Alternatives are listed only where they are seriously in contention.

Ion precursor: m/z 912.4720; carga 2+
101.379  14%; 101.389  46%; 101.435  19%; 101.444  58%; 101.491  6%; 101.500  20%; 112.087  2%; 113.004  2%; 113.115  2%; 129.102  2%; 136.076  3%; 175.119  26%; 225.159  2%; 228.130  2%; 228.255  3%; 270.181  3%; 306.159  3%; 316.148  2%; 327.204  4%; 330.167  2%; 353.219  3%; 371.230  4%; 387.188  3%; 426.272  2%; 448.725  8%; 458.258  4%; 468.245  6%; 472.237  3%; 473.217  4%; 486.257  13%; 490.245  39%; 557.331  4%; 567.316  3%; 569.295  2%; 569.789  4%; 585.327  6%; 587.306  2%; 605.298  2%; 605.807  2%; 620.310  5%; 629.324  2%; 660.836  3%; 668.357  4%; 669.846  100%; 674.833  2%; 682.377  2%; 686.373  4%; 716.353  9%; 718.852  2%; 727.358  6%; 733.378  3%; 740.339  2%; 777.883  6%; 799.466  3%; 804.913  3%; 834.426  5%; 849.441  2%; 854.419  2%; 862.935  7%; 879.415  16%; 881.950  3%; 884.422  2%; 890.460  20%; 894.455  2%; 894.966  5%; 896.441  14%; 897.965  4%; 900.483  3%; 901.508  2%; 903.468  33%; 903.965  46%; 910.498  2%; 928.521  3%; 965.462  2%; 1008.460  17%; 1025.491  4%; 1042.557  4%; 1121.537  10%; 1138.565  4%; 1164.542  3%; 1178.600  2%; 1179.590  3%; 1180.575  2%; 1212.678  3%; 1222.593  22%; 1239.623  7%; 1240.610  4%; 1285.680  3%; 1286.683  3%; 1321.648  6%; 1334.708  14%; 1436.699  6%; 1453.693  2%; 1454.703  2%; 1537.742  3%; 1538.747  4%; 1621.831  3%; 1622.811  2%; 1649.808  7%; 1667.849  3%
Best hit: VGLTDVTLEYSRPSMR, 99%
Mods: none
Formula: C78H130N22O26S
Calculated mass: 1822.9247 Da
Mass error: +2.6 ppm
Explained intensity: 65%
Backbone bonds with an ion: 14 of 15
Protein match: Uncharacterized protein (Celly_3159, F0RE21)
Protein positions: 36-51
Observed mass: 1822.929 Da
Residues whose order the peaks leave open: P13-S14
Fragment assignments:
112.087  immonium R-NH3
129.102  a2
136.076  immonium Y
175.119  y1
270.181  b3
306.159  y2
316.148  int TDV
330.167  int LTD
353.219  b4-H2O
371.230  b4
387.188  int GLTD
468.245  b5-H2O
472.237  y4-H2O
473.217  y4-NH3
486.257  b5
490.245  y4
557.331  a6
567.316  b6-H2O
569.789  y9²⁺
585.327  b6
620.310  y10²⁺
629.324  y5-NH3
660.836  y11-H2O²⁺
668.357  b7-H2O
669.846  y11²⁺
686.373  b7
716.353  y6-NH3
718.852  y12-NH3²⁺
727.358  y12²⁺
733.378  y6
777.883  y13²⁺
799.466  b8
834.426  y14²⁺
854.419  y15-NH3²⁺
862.935  y15²⁺
879.415  y7-NH3
896.441  y7
903.468  precursor-H2O²⁺
903.965  precursor-NH3²⁺
910.498  b9-H2O
1008.460  y8-NH3
1025.491  y8
1121.537  y9-NH3
1138.565  y9
1178.600  b11
1222.593  y10-NH3
1239.623  y10
1321.648  y11-NH3
1334.708  b12
1436.699  y12-NH3
1453.693  y12
1454.703  y12 iso1
1537.742  y13-NH3
1538.747  y13-NH3 iso1
1621.831  a15
1649.808  b15
1667.849  y14

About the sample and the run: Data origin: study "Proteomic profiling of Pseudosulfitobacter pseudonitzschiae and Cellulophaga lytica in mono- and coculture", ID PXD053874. Species listed for the study: Cellulophaga lytica and Pseudosulfitobacter pseudonitzschiae. The peptides come from proteins digested with trypsin. Acquired on Orbitrap Exploris 480 with HCD.